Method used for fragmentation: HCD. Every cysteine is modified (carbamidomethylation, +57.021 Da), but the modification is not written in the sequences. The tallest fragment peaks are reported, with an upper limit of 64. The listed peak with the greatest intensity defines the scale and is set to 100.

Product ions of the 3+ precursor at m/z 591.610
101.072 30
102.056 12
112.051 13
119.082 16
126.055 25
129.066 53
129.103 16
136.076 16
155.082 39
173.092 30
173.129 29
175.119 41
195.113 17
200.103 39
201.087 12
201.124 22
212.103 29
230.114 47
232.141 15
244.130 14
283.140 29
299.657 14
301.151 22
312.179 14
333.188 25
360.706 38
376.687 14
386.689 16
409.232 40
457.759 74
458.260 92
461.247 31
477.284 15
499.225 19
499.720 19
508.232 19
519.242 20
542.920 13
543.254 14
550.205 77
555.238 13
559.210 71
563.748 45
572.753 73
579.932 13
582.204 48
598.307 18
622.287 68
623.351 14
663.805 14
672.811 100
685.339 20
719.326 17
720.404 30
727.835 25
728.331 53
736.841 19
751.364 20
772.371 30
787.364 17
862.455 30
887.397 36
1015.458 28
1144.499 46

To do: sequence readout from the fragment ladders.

The precursor, m/z 591.610 with charge state 3+, has neutral mass 1771.808 Da.

In the y series, reading runs from the C-terminus and begins at water plus a proton (19.018):
y1 175.119: +156.101 = R
y2 232.141: +57.022 = G
y3 333.188: +101.047 = T
y4 461.247: +128.059 = Q
y5 598.307: +137.060 = H
y6 685.339: +87.032 = S
y7 772.371: +87.032 = S
y8 887.397: +115.026 = D
y9 1015.458: +128.061 = Q
y10 1144.499: +129.041 = E
Difference between MH+ and the last y ion: 628.32 = a gap (residues unknown)

The b series goes from the N-terminus, and its starting value is a proton (1.007):
b? 129.066: +128.059 = a gap that fits Q, or A + G (order open)
b? 200.103: +71.037 = A
b? 301.151: +101.048 = T

b 301.151 plus y 1144.499 differs from the neutral mass plus two protons by 328.17 = a gap (residues unknown)

Combined: <gap 128.059>AT<gap 328.17>EQDSSHQTGR. These steps give only the mass of each gap.

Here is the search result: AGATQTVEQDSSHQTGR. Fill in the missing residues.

- AG: calculated 128.059, observed 128.059
- QTV: calculated 328.175, observed 328.17
Total: 1771.809 Da calculated, 1771.808 Da from the precursor.

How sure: firm, 99%
Ions assigned: a2 at 101.072, imm E at 102.056, b2 at 129.066, int AT-H2O at 155.082, int AT at 173.092, int TV-CO at 173.129, y1 at 175.119, b3 at 200.103, int TV at 201.124, int TQ-H2O at 212.103, int TQ at 230.114, y2 at 232.141, b4-H2O at 283.140, y5²⁺ at 299.657, b4 at 301.151, y3 at 333.188, y7²⁺ at 386.689, y4 at 461.247, y9-H2O²⁺ at 499.225, y9-NH3²⁺ at 499.720, y9²⁺ at 508.232, y10-H2O²⁺ at 563.748, y10²⁺ at 572.753, y5 at 598.307, y11²⁺ at 622.287, y12-H2O²⁺ at 663.805, y12²⁺ at 672.811, y6 at 685.339, y13-H2O²⁺ at 727.835, y13-NH3²⁺ at 728.331, y13²⁺ at 736.841, y7 at 772.371, y14²⁺ at 787.364, y8 at 887.397, y9 at 1015.458, y10 at 1144.499